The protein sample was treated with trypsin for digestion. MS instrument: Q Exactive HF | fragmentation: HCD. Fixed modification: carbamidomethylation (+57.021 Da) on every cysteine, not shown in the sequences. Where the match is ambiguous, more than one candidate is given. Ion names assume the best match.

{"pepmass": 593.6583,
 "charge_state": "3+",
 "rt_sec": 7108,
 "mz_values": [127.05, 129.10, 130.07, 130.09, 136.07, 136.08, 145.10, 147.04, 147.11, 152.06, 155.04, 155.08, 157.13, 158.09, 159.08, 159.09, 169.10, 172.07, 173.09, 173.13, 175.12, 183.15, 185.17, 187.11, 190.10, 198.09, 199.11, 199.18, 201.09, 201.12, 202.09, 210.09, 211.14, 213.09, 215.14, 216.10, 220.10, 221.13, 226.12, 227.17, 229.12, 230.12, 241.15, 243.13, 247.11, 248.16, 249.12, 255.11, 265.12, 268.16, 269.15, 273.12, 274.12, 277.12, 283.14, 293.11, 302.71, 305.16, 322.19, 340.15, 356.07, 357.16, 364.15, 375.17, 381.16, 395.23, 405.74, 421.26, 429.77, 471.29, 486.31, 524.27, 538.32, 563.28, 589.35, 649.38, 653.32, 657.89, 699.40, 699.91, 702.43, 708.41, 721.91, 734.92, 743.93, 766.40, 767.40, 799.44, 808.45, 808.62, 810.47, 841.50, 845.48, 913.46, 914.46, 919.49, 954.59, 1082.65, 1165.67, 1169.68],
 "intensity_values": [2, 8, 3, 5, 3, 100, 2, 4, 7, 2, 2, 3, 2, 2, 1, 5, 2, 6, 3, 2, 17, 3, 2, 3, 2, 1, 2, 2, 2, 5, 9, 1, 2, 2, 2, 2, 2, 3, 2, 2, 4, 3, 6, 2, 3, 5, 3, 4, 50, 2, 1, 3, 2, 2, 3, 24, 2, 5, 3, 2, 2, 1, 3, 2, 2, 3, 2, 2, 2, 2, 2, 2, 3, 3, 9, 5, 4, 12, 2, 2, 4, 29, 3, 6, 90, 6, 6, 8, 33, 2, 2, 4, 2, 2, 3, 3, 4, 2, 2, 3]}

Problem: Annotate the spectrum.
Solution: immonium Y 136.08; int. AT-CO 145.10; int. AT-H2O 155.08; y1-NH3 158.09; int. PA 169.10; int. AT 173.09; y1 175.12; int. LP-CO 183.15; int. QS-H2O 198.09; int. EA 201.09; int. LP 211.14; int. QS 216.10; int. TQ 230.12; a2 265.12; b2 293.11; y2-NH3 305.16; y2 322.19; b3 364.15; y3 421.26; y7²⁺ 429.77; y8²⁺ 486.31; y5 589.35; y11-NH3²⁺ 649.38; y11²⁺ 657.89; y12-H2O²⁺ 699.40; y6 702.43; y12²⁺ 708.41; y13-H2O²⁺ 734.92; y13²⁺ 743.93; y14-H2O²⁺ 799.44; y14²⁺ 808.45; y7-NH3 841.50; y8-NH3 954.59; y9-NH3 1082.65; y10-NH3 1169.68

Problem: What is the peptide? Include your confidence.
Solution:
#1 YEATQSQIRLPAVFR (0.99)

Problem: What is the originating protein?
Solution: Large ribosomal subunit protein uL4 (rpl-4, O02056, Caenorhabditis elegans), residues 14 to 28.